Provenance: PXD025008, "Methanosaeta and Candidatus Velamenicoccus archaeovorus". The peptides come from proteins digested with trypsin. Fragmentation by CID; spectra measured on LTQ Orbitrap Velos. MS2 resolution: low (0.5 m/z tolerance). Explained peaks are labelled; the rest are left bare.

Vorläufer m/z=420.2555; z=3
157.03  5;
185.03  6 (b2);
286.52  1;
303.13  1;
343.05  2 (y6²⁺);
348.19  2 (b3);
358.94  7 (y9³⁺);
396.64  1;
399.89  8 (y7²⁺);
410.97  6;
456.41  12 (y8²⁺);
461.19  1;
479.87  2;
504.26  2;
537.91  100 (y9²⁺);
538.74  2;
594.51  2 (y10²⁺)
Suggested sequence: ALYLILPGKDR - high, 99%
Mods: none
Formula: C59H99N15O15
Theoretical neutral mass: 1257.7445 Da
Backbone bonds with an ion: 5 of 10